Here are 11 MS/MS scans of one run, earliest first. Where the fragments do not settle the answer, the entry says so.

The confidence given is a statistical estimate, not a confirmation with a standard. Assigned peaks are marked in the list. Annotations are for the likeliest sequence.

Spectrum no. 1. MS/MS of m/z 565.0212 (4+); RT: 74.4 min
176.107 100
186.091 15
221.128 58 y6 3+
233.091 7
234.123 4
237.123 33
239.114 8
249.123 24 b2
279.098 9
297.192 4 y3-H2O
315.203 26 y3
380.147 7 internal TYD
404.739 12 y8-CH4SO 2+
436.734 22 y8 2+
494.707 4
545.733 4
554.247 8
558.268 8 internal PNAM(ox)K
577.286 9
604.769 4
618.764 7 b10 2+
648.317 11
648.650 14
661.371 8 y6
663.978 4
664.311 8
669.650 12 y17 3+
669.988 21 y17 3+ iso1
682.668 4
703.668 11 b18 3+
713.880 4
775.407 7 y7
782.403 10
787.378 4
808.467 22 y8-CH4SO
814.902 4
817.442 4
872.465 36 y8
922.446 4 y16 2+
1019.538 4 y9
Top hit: FTYDTHDNKNFPNAM(ox)KPAK at M+2
Estimated confidence: probable, 90%
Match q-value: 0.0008 | Stretches of unproven order: F1-T2, D4-N10, A14-K16, P17-A18

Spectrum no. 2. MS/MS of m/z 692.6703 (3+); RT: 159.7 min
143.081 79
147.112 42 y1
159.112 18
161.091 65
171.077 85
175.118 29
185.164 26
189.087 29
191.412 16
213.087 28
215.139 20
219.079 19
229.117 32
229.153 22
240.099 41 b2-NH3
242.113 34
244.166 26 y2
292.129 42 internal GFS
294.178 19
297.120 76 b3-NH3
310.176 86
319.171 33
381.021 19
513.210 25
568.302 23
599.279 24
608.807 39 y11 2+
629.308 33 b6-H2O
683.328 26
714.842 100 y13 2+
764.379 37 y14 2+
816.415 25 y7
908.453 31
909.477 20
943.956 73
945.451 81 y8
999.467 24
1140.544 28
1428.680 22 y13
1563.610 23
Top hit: QQGFSVPDTGLEADEEKPK at M+1
Estimated confidence: probable, 90%
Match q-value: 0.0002 | Stretches of unproven order: Q1-S5, P7-D8, T9-L11, A13-K17

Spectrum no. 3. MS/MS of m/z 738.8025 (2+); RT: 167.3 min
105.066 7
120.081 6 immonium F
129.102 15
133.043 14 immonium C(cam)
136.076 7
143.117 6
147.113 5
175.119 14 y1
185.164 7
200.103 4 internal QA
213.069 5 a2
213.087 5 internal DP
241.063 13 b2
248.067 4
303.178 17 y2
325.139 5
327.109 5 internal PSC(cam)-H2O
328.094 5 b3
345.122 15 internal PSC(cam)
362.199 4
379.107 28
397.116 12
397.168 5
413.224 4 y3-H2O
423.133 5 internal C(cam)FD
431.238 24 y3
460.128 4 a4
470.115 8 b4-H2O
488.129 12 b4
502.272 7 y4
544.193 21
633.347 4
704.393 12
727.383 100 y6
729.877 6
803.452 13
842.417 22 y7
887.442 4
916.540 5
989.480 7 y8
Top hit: C(pyrocam)PSC(cam)FDPQAQQR
Estimated confidence: favoured, 75%
Alternatives: other (outside chance, 25%)

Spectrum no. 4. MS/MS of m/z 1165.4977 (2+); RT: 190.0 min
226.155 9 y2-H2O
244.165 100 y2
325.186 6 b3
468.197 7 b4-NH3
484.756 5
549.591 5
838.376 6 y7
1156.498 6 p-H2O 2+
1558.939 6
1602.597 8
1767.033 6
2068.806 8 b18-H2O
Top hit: QPVC(cam)PQTTFTC(cam)GN(deam)GYC(cam)VDPK
Estimated confidence: uncertain, 55%
Alternatives: other (uncertain, 45%)

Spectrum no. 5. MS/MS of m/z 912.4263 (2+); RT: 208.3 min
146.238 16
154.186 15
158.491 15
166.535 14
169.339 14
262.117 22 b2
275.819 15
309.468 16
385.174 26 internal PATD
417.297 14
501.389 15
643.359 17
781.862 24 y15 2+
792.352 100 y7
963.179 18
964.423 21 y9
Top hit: FNPATDTLTAPN(deam)GDNFK
Estimated confidence: uncertain, 45%
Alternatives: FNPATDTLTAPNGDN(deam)FK (outside chance, 5%); other (uncertain, 50%)
The doubt is over which residue is modified.

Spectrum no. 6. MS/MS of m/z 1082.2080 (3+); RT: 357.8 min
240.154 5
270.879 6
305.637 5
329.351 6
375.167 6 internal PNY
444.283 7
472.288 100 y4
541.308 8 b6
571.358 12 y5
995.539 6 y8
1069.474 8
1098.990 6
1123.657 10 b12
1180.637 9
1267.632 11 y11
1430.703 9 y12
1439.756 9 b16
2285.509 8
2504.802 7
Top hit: KQGGAVGGELILGGSDPNYYSGQFNYVPLSR at M+1
Estimated confidence: probable, 90%
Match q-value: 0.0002 | Stretches of unproven order: K1-V6, G7-L12, G13-D16, P17-Y19, S21-Q23, F24-Y26, P28-R31

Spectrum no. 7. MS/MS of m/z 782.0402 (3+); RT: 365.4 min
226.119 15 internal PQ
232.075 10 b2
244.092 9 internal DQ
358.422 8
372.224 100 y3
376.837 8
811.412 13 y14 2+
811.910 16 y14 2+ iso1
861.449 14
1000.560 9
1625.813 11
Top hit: AC(cam)NNYVDQLEDVLNHSVPQK at M+1
Estimated confidence: uncertain, 60%
Alternatives: other (uncertain, 40%)

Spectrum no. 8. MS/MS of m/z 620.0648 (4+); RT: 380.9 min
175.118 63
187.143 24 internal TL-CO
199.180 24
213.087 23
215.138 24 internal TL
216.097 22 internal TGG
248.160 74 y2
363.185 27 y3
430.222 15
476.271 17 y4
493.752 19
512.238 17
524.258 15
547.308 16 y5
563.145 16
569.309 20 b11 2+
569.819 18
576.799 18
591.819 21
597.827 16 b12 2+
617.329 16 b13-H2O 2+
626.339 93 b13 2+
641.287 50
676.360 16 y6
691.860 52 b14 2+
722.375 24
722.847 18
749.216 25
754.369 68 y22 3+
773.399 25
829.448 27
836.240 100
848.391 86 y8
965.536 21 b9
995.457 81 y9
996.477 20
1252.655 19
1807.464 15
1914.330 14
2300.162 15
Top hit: KSTLHDIAVATGGMVFGDEAIDTK at M+1
Estimated confidence: secure, 99%
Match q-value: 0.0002 | Stretches of unproven order: K1-S2, T3-V9, A10-T11, G17-D18, T23-K24

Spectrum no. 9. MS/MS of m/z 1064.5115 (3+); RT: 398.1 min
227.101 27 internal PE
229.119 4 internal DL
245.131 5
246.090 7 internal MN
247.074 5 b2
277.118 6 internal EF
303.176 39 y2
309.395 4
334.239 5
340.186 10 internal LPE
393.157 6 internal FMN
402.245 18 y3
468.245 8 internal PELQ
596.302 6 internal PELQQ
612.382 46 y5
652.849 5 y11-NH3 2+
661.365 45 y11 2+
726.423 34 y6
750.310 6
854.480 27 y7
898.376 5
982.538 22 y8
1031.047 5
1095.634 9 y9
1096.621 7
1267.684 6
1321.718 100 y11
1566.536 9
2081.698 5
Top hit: MDLDNSGSLSVDEFMNLPELQQNPLVQR at M+2
Estimated confidence: favoured, 80%
Alternatives: other (outside chance, 20%)

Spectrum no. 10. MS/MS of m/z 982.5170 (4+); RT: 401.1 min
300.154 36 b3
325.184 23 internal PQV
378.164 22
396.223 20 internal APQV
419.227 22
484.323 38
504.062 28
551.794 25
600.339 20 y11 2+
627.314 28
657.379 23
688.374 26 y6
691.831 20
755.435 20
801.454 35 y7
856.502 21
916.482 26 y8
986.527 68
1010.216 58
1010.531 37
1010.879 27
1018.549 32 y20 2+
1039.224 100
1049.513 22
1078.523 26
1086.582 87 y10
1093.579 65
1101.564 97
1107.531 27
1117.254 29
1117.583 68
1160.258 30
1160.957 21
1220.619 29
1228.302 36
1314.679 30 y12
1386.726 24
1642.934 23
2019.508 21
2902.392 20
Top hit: LEGFEAYSAGTRPAPQVNPNAIAALADIGIDISSNRPK at M+3
Estimated confidence: uncertain, 55%
Alternatives: other (uncertain, 45%)

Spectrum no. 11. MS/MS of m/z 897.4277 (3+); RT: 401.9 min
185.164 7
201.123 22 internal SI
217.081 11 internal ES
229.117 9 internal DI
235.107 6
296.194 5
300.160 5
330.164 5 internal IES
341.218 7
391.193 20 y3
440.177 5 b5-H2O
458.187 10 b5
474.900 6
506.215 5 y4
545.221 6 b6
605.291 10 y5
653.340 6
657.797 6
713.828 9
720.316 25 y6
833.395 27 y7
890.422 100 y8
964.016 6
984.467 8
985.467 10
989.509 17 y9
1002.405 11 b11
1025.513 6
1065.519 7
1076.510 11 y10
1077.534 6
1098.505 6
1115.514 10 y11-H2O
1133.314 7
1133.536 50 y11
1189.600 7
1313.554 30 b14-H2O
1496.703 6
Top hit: LGGN(deam)DSPSASDIESILGSVGIDVDSER
Estimated confidence: favoured, 75%
Alternatives: other (outside chance, 25%)

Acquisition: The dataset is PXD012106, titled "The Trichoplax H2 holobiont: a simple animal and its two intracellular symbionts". Source organism: Trichoplax sp. H2. Sample details: material: whole animals. Digestion was done with trypsin. The measurements used Q Exactive as the mass spectrometer and HCD for fragmentation.